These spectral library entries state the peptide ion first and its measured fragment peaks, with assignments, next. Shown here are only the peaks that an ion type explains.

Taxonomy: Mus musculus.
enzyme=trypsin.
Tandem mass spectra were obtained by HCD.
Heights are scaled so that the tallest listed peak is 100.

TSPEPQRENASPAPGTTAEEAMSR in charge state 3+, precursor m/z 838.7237
x=175.119 y=5 (y1)
x=185.093 y=3 (int SP)
x=189.087 y=5 (b2)
x=199.108 y=18 (int PE-CO)
x=227.102 y=27 (int PE)
x=256.130 y=5 (int ASP)
x=415.178 y=3 (b4)
x=464.227 y=8 (y4)
x=489.223 y=6 (y9-H2O²⁺)
x=566.257 y=29 (y11-H2O²⁺)
x=575.264 y=74 (y11²⁺)
x=593.272 y=19 (y5)
x=683.322 y=4 (b13²⁺)
x=722.318 y=28 (y6)
x=793.351 y=19 (y7)
x=894.403 y=30 (y8)
x=995.443 y=16 (y9)
x=1035.456 y=5 (y10-NH3)
x=1050.499 y=34 (y20²⁺)
x=1052.469 y=23 (y10)
x=1110.516 y=6 (b10)
x=1131.510 y=7 (y11-H2O)
x=1132.494 y=5 (y11-NH3)
x=1149.520 y=100 (y11)
x=1163.541 y=22 (y22²⁺)
x=1179.540 y=8 (b11-H2O)
x=1197.556 y=28 (b11)
x=1220.549 y=5 (y12)
x=1317.619 y=30 (y13)
x=1365.645 y=29 (b13)
Estimated probability: 99%

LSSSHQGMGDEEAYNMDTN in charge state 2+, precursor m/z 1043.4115
x=201.087 y=10 (int EA)
x=201.124 y=10 (b2)
x=216.098 y=21 (y2-H2O)
x=217.082 y=67 (y2-NH3)
x=218.097 y=20 (int NM-CO)
x=234.108 y=73 (y2)
x=246.091 y=43 (int NM)
x=247.075 y=18 (int MD)
x=278.114 y=42 (int YN)
x=331.125 y=49 (y3-H2O)
x=348.122 y=26 (int MDT)
x=361.118 y=30 (int NMD)
x=409.153 y=10 (int YNM)
x=462.166 y=44 (y4-H2O)
x=480.180 y=13 (y4)
x=484.252 y=12 (a5)
x=494.239 y=11 (b5-H2O)
x=512.248 y=20 (b5)
x=524.181 y=15 (int YNMD)
x=576.213 y=10 (y5-H2O)
x=594.219 y=10 (y5)
x=629.754 y=14 (b12²⁺)
x=640.305 y=47 (b6)
x=656.266 y=12 (b13-H2O²⁺)
x=665.270 y=11 (b13²⁺)
x=697.325 y=24 (b7)
x=828.358 y=33 (b8)
x=885.385 y=12 (b9)
x=1000.414 y=52 (b10)
x=1129.449 y=42 (b11)
x=1230.510 y=12 (a12)
x=1240.492 y=14 (b12-H2O)
x=1241.476 y=10 (b12-NH3)
x=1258.502 y=58 (b12)
x=1301.546 y=14 (a13)
x=1311.522 y=19 (b13-H2O)
x=1329.537 y=100 (b13)
x=1474.592 y=9 (b14-H2O)
x=1492.606 y=50 (b14)
x=1588.635 y=10 (b15-H2O)
x=1606.652 y=33 (b15)
x=1852.694 y=10 (b17)
Estimated probability: 99%

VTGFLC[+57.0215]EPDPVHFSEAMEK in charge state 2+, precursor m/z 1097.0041
x=173.129 y=14 (a2)
x=201.123 y=28 (b2)
x=240.134 y=37 (b3-H2O)
x=258.145 y=35 (b3)
x=274.122 y=20 (int LC[+57.0215])
x=276.157 y=13 (y2)
x=290.081 y=23 (int C[+57.0215]E)
x=306.145 y=50 (int TGF)
x=312.155 y=12 (int DPV)
x=318.182 y=10 (int GFL)
x=377.219 y=47 (a4)
x=385.154 y=32 (int LC[+57.0215]E-H2O)
x=403.163 y=13 (int LC[+57.0215]E)
x=405.215 y=20 (b4)
x=407.197 y=15 (y3)
x=419.229 y=27 (int TGFL)
x=478.233 y=20 (y4)
x=490.302 y=10 (a5)
x=518.300 y=12 (b5)
x=693.824 y=10 (y12²⁺)
x=694.309 y=37 (y6)
x=807.364 y=12 (b7)
x=841.375 y=33 (y7)
x=978.434 y=40 (y8)
x=1156.551 y=13 (y10-H2O)
x=1174.559 y=99 (y10)
x=1289.587 y=10 (y11)
x=1368.643 y=11 (y12-H2O)
x=1386.639 y=100 (y12)
x=1497.663 y=14 (y13-H2O)
x=1515.666 y=13 (y13)
x=1675.701 y=27 (y14)
x=1788.780 y=12 (y15)
Estimated probability: 99%

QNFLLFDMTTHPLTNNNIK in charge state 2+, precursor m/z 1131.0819
x=225.098 y=13 (b2-H2O)
x=226.082 y=11 (b2-NH3)
x=243.109 y=35 (b2)
x=261.160 y=8 (int FL)
x=262.119 y=8 (int NF)
x=372.167 y=15 (b3-H2O)
x=373.150 y=46 (b3-NH3)
x=375.203 y=11 (int NFL)
x=390.178 y=57 (b3)
x=485.253 y=14 (b4-H2O)
x=486.236 y=41 (b4-NH3)
x=488.285 y=11 (y4)
x=503.261 y=19 (b4)
x=598.340 y=6 (b5-H2O)
x=599.321 y=22 (b5-NH3)
x=602.333 y=10 (y5)
x=616.349 y=8 (b5)
x=703.374 y=20 (y6)
x=860.430 y=9 (b7-H2O)
x=861.410 y=8 (b7-NH3)
x=896.487 y=22 (y8-NH3)
x=913.511 y=100 (y8)
x=1032.566 y=11 (y9-H2O)
x=1050.569 y=16 (y9)
x=1122.071 y=10 (precursor-H2O²⁺)
x=1151.620 y=15 (y10)
x=1252.670 y=15 (y11)
x=1330.624 y=7 (b11-H2O)
x=1366.687 y=7 (y12-NH3)
x=1383.707 y=20 (y12)
x=1481.719 y=10 (y13-NH3)
x=1498.735 y=30 (y13)
x=1628.784 y=14 (y14-NH3)
x=1645.805 y=40 (y14)
x=1741.857 y=7 (y15-NH3)
x=1758.889 y=22 (y15)
x=1871.970 y=13 (y16)
Estimated probability: 90%

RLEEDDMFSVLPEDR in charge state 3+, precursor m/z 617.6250
x=159.113 y=10 (int SV-CO)
x=175.119 y=51 (y1)
x=185.165 y=11 (int VL-CO)
x=187.108 y=8 (int SV)
x=207.112 y=11 (int FS-CO)
x=213.160 y=13 (int VL)
x=217.098 y=9 (int FS-H2O)
x=235.108 y=10 (int FS)
x=258.624 y=16 (y4²⁺)
x=290.146 y=29 (y2)
x=499.215 y=12 (y4-NH3)
x=516.242 y=100 (y4)
x=629.325 y=40 (y5)
x=643.301 y=15 (b5)
x=728.396 y=18 (y6)
x=758.331 y=90 (b6)
x=815.426 y=35 (y7)
x=889.372 y=56 (b7)
x=962.488 y=8 (y8)
x=1008.451 y=11 (a8)
x=1036.444 y=8 (b8)
x=1105.462 y=33 (b9-H2O)
x=1123.473 y=15 (b9)
x=1194.549 y=12 (a10)
x=1222.542 y=9 (b10)
Estimated probability: 99%